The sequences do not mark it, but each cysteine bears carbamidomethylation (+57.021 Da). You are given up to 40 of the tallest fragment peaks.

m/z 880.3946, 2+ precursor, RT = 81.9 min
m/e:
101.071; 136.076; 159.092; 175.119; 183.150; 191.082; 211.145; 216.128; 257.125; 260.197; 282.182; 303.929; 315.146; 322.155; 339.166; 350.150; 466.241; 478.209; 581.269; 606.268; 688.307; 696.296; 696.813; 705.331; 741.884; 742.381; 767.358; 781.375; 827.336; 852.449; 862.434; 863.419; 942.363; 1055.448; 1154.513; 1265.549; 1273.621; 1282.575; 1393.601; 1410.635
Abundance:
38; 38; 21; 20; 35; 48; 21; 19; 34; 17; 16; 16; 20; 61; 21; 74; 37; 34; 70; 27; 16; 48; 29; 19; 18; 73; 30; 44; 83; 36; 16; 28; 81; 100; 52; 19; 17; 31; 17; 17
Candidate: YWQQVIDMN[Deamidated]DYQR 0.99
Monoisotopic mass: 1758.7672 Da
Interpreted peaks: 101.071 (imm Q), 136.076 (imm Y), 159.092 (imm W), 175.119 (y1), 257.125 (internal QQ), 315.146 (internal WQ), 322.155 (a2), 350.150 (b2), 466.241 (y3), 478.209 (b3), 581.269 (y4), 606.268 (b4), 688.307 (b5-17), 696.296 (y5), 696.813 (y11-18^2), 705.331 (b5), 827.336 (y6), 942.363 (y7), 1055.448 (y8), 1154.513 (y9), 1265.549 (y10-17), 1282.575 (y10), 1393.601 (y11-17), 1410.635 (y11)

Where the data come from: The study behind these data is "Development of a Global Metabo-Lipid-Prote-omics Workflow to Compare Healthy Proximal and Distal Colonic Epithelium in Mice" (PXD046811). The sample is from Mus musculus. The sample: genotype: wild type; health: healthy. Proteins were subjected to digestion with trypsin. Fragmentation by HCD; spectra measured on Q Exactive HF-X.